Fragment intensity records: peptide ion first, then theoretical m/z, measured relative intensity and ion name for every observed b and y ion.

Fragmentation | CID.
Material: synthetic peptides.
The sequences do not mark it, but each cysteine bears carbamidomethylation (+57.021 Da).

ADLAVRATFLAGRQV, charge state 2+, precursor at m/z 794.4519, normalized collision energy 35
246.145 : 1 "y2"
300.155 : 5 "b3"
349.203 : 1 "b7++"
371.193 : 5 "b4"
402.246 : 2 "y3"
446.256 : 2 "y8++"
459.267 : 9 "y4"
470.261 : 4 "b5"
473.261 : 1 "b9++"
530.305 : 15 "y5"
559.825 : 6 "y10++"
565.322 : 6 "b11++"
609.359 : 7 "y11++"
626.362 : 13 "b6"
643.389 : 20 "y6"
671.883 : 77 "b13++"
697.399 : 5 "b7"
701.420 : 1000 "y13++"
735.912 : 18 "b14++"
790.457 : 1 "y7"
798.447 : 2 "b8"
891.505 : 19 "y8"
945.515 : 11 "b9"
962.542 : 45 "y9"
1058.599 : 21 "b10"
1118.643 : 1 "y10"
1129.636 : 23 "b11"
1186.658 : 9 "b12"
1217.711 : 1 "y11"
1342.759 : 1 "b13"
1401.833 : 1 "y13"

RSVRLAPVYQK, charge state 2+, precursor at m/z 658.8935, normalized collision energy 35
244.140 : 18 "b2"
275.171 : 34 "y2"
306.701 : 3 "b5++"
342.219 : 13 "b6++"
343.209 : 11 "b3"
353.200 : 5 "y6++"
438.235 : 89 "y3"
440.280 : 83 "b8++"
499.310 : 76 "b4"
521.811 : 313 "b9++"
537.303 : 14 "y4"
537.327 : 14 "y9++"
580.843 : 35 "y10++"
585.841 : 1000 "b10++"
612.394 : 37 "b5"
634.356 : 184 "y5"
683.431 : 82 "b6"
705.393 : 70 "y6"
780.484 : 7 "b7"
818.477 : 60 "y7"
879.552 : 25 "b8"
974.578 : 21 "y8"
1042.616 : 41 "b9"
1073.647 : 30 "y9"
1160.679 : 69 "y10"
1170.674 : 17 "b10"

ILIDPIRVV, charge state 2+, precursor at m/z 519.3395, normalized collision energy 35
217.155 : 32 "y2"
227.175 : 554 "b2"
292.200 : 101 "y5++"
340.259 : 139 "b3"
349.713 : 4 "y6++"
373.256 : 48 "y3"
406.255 : 136 "y7++"
411.266 : 27 "b7++"
455.286 : 363 "b4"
460.800 : 145 "b8++"
462.797 : 40 "y8++"
486.340 : 21 "y4"
552.339 : 9 "b5"
583.393 : 568 "y5"
665.423 : 25 "b6"
698.420 : 593 "y6"
811.504 : 1000 "y7"
821.524 : 65 "b7"
920.593 : 31 "b8"
924.588 : 31 "y8"

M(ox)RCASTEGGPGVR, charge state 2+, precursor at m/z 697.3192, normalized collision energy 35
274.187 : 17 "y2"
304.144 : 47 "b2"
336.177 : 15 "y7++"
426.671 : 20 "b7++"
428.262 : 135 "y4"
455.181 : 22 "b8++"
464.174 : 20 "b3"
465.736 : 31 "y10++"
485.283 : 31 "y5"
535.212 : 89 "b4"
542.305 : 1000 "y6"
545.751 : 27 "y11++"
610.263 : 68 "b12++"
622.244 : 138 "b5"
623.802 : 117 "y12++"
671.347 : 190 "y7"
723.291 : 17 "b6"
772.395 : 52 "y8"
852.334 : 515 "b7"
859.427 : 111 "y9"
930.464 : 148 "y10"
966.377 : 133 "b9"
1090.495 : 308 "y11"
1120.451 : 18 "b11"
1219.519 : 75 "b12"

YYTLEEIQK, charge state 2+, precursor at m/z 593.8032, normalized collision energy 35
259.153 : 1 "y4++"
275.171 : 17 "y2"
327.134 : 260 "b2"
380.216 : 4 "y6++"
388.255 : 25 "y3"
428.182 : 123 "b3"
430.740 : 21 "y7++"
512.271 : 13 "y8++"
517.298 : 105 "y4"
541.266 : 27 "b4"
646.341 : 203 "y5"
670.308 : 32 "b5"
759.425 : 210 "y6"
799.351 : 25 "b6"
860.472 : 1000 "y7"
912.435 : 30 "b7"
1023.536 : 40 "y8"
1040.494 : 71 "b8"

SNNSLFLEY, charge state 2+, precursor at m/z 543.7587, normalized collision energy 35
182.081 : 574 "y1"
202.082 : 19 "b2"
311.124 : 120 "y2"
316.125 : 24 "b3"
403.157 : 46 "b4"
424.208 : 487 "y3"
516.241 : 830 "b5"
571.276 : 769 "y4"
663.310 : 633 "b6"
684.360 : 54 "y5"
771.392 : 27 "y6"
776.394 : 339 "b7"
885.435 : 18 "y7"
905.436 : 1000 "b8"
999.478 : 2 "y8"

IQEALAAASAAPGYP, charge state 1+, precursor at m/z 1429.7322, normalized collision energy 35
504.245 : 5 "y5"
555.314 : 4 "b5"
697.388 : 36 "b7"
733.352 : 4 "y8"
768.425 : 83 "b8"
804.389 : 14 "y9"
855.457 : 44 "b9"
875.426 : 3 "y10"
926.494 : 172 "b10"
988.510 : 9 "y11"
997.531 : 543 "b11"
1059.547 : 2 "y12"
1094.584 : 12 "b12"
1151.605 : 8 "b13"
1314.669 : 1000 "b14"